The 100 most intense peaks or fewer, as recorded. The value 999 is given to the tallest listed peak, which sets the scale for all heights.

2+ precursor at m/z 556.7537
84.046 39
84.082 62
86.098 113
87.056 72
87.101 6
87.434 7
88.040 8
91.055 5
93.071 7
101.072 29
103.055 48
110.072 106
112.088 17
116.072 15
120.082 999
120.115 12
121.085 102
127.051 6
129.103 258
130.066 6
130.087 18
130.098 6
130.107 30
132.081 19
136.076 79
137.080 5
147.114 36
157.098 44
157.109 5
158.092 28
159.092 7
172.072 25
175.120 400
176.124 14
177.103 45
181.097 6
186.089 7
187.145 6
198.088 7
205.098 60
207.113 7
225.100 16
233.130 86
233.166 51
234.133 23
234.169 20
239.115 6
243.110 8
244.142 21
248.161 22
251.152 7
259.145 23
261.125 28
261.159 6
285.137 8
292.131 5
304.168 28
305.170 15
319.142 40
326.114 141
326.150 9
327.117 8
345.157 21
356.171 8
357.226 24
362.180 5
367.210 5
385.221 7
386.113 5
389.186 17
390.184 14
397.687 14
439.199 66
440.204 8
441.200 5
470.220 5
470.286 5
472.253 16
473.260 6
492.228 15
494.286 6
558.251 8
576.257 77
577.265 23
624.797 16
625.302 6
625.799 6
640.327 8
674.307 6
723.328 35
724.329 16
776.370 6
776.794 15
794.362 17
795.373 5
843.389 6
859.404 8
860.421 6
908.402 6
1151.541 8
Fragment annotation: 175.12 y1, 326.11 y2, 439.20 y3, 576.26 y4, 723.33 y5, 794.36 y6, 397.69 y6²⁺, 908.40 y7, 205.10 b2, 319.14 b3, 390.18 b4, 674.31 b6, 157.11 y1-H2O, 158.09 y1-NH3, 558.25 y4-H2O, 177.10 a2, 172.07 int(GN), 186.09 int(NA), 243.11 int(GNA), 251.15 int(HL), 285.14 int(FH), 356.17 int(AFH), 470.22 int(NAFH), 86.10 Imm-L/I, 87.06 Imm-N, 110.07 Imm-H, 112.09 Imm-R-NH3, 120.08 Imm-F, 87.10 Imm-L/I 13C, 121.09 Imm-F 13C, 176.12 y1 13C, 327.12 y2 13C, 440.20 y3 13C, 577.27 y4 13C, 724.33 y5 13C, 795.37 y6 13C
Suggested sequence: FGNAFHLC(+47.98)R
Est. probability: 90%
Mods: trioxidation on C8
Molecular formula: C48H69N15O14S
Precursor error: +5.3 ppm
Bond coverage: 7 of 8
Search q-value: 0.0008
Protein match: Pre-mRNA-processing-splicing factor 8 (PRPF8, Q6P2Q9)
Position in protein: 540-548
Taxon: Homo sapiens

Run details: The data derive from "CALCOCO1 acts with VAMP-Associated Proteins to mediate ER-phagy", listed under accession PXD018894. The biological material was derived from Homo sapiens. Recorded for this sample: strain: Flp-In T-REx HEK293; material: cell lysate; genotype: stable expression of EGFP-CALCOCO1; treatment: bait: EGFP-CALCOCO1; extract: GFP immunoprecipitate. Protease for the digest: trypsin. Instrument and fragmentation method: Q Exactive, HCD.